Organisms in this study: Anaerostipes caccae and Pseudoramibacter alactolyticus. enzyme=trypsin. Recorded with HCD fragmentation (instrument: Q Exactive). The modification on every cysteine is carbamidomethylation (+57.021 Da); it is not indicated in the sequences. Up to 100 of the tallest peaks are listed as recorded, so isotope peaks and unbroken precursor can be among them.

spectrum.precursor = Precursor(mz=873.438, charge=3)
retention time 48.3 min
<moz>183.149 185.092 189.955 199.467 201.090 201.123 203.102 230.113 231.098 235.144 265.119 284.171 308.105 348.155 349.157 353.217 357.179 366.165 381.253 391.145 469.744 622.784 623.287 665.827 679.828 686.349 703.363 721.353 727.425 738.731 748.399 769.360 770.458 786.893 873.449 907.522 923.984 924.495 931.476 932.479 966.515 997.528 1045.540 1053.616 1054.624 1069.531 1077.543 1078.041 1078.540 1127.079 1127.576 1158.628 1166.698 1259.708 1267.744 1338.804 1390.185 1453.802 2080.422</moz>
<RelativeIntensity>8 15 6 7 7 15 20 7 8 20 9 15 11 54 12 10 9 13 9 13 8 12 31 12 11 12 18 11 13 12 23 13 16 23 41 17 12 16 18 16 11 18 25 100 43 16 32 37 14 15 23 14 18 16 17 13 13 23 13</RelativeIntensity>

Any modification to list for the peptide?
The answer is no.

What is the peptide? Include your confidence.
TTYVCFTEYDATIPNKLVAFHK
Estimated probability: 99%
Close rivals: none found

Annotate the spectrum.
[(284.171, "y2"), (1053.616, "y9"), (1166.698, "y10"), (1267.744, "y11"), (1338.804, "y12"), (1453.802, "y13"), (727.425, "y13^2"), (923.984, "y16^2"), (997.528, "y17^2"), (1077.543, "y18^2"), (1127.079, "y19^2"), (203.102, "b2"), (366.165, "b3"), (185.092, "b2-H2O"), (348.155, "b3-H2O"), (231.098, "int(TE)"), (265.119, "int(TY)"), (308.105, "int(CF)"), (349.157, "b3-H2O 13C"), (1054.624, "y9 13C"), (1078.041, "y18^2 13C"), (1078.540, "y18^2 13C2"), (1127.576, "y19^2 13C")]